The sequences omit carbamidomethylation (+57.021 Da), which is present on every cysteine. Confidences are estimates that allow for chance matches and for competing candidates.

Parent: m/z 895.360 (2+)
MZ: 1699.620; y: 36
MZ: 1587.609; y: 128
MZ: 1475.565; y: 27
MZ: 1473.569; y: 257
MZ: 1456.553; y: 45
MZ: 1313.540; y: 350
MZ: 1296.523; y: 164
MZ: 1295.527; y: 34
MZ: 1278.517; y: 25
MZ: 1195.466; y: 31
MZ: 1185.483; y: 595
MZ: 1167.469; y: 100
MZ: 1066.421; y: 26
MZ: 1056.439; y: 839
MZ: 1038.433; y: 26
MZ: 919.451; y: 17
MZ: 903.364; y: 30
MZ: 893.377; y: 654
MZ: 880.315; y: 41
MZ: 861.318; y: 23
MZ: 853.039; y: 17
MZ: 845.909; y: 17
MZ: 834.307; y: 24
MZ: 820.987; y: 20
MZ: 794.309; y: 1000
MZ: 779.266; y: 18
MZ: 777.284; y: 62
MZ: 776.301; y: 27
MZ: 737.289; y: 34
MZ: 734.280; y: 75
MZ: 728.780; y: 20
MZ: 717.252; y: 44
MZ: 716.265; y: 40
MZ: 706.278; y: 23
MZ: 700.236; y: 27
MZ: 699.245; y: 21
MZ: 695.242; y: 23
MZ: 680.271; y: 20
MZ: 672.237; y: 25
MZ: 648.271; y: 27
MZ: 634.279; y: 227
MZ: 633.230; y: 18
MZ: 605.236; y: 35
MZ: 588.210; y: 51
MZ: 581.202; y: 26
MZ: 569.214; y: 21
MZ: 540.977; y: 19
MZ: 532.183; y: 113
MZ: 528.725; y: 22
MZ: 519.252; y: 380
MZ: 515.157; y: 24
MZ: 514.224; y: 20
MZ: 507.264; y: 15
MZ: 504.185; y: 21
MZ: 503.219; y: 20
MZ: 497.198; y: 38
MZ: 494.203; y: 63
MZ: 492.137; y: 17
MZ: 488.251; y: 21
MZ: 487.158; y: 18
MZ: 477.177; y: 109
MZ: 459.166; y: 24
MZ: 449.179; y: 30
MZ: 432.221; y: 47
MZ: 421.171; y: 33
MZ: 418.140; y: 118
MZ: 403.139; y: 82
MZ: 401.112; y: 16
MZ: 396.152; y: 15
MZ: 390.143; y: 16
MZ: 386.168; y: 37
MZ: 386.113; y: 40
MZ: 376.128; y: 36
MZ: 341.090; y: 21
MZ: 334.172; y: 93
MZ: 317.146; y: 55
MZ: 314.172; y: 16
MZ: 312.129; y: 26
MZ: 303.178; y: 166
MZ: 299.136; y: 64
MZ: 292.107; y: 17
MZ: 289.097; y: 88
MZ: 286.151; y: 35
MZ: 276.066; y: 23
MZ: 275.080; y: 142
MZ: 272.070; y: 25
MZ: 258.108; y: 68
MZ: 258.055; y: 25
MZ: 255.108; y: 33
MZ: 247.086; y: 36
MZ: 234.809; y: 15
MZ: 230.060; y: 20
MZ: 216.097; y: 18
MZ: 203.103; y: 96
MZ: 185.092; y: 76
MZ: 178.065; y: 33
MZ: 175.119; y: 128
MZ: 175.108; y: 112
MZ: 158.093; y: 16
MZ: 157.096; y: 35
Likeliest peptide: TTNCQEYVCDSEQR (very strong, 99%)
Mods: only the fixed ones | Calculated mass: 1788.7043 Da | Share of listed intensity explained: 86%
Interpreted peaks: y1-17 at 158.093, a2 at 175.108, y1 at 175.119, b2-18 at 185.092, b2 at 203.103, TN internal at 216.097, NC-28 internal at 247.086, QE internal at 258.108, NC internal at 275.080, CD internal at 276.066, y2-17 at 286.151, CQ internal at 289.097, b3-18 at 299.136, y2 at 303.178, b3 at 317.146, TNC internal at 376.128, NCQ internal at 403.139, CQE internal at 418.140, QEY internal at 421.171, y3 at 432.221, a4 at 449.179, b4-18 at 459.166, b4 at 477.177, CDSE internal at 492.137, TNCQ internal at 504.185, y4 at 519.252, y8^2 at 528.725, NCQE internal at 532.183, CQEY internal at 581.202, b5-17 at 588.210, b5 at 605.236, y5 at 634.279, y10-18^2 at 648.271, a6 at 706.278, b6-18 at 716.265, b6-17 at 717.252, y11-17^2 at 728.780, b6 at 734.280, y11^2 at 737.289, y6-18 at 776.301, y6-17 at 777.284, y6 at 794.309, b7-17 at 880.315, y7 at 893.377, y8-18 at 1038.433, y8 at 1056.439, y9-18 at 1167.469, y9 at 1185.483, y10-18 at 1295.527, y10-17 at 1296.523, y10 at 1313.540, y11-17 at 1456.553, y11 at 1473.569, y12 at 1587.609

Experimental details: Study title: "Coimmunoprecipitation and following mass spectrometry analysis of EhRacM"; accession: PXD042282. The biological material was derived from Entamoeba histolytica HM-1:IMSS. Conditions of this sample: strain: HM-1:IMSS; material: trophozoites; genotype: HA-EhRacM overexpression; treatment: DSP crosslinking; medium: BIS medium; extract: anti-HA co-immunoprecipitation eluate. Digested with trypsin. Instrument: Orbitrap Fusion Lumos.